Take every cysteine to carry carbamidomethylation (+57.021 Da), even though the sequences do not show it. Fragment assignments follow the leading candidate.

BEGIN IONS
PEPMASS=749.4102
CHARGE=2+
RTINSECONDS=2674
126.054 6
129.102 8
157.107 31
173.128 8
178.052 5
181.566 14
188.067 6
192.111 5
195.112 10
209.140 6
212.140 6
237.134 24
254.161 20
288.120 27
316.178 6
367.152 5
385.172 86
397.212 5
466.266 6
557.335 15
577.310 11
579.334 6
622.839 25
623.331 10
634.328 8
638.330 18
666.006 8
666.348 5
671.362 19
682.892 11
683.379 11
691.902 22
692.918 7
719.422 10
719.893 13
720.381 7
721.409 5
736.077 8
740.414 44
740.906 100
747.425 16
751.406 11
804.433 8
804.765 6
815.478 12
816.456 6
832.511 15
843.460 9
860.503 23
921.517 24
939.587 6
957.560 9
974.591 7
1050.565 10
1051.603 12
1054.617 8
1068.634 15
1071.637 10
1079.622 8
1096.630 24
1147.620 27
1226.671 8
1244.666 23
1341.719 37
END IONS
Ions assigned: precursor-NH3²⁺ 740.91, y(4) 385.17, precursor-H2O²⁺ 740.41, y(13) 1341.72, y(11) 1147.62, y(3) 288.12, y(12)²⁺ 622.84, b(10)-NH3 1096.63, b(2)-NH3 237.13, y(9) 921.52, b(8) 860.50, y(12) 1244.67, b(2) 254.16, y(13)²⁺ 671.36, y(6) 638.33, b(7) 747.43, a(8) 832.51, b(10)²⁺ 557.34, b(5) 577.31, y(7) 751.41, b(13)²⁺ 682.89, y(10) 1050.57, int PP 195.11, a(7) 719.42, b(8)-NH3 843.46, b(9) 957.56, y(12)-H2O 1226.67, b(6) 634.33, int PEGL 397.21
Ranked matches:
1. RPPPEGLLPRPPGD | secure, 99%
PTMs: none | Formula: C67H108N20O19 | Monoisotopic mass: 1496.8100 Da | Error: -2.7 ppm | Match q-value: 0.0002 | Precursor neutral mass: 1496.806 Da

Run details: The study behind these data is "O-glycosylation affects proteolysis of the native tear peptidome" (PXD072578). Source species: Homo sapiens. The sample: material: tear fluid; extract: endogenous peptides (10 kDa filtrate). Peptides analyzed as is, no protease digest. Tandem mass spectra were obtained on Orbitrap Eclipse by means of HCD fragmentation.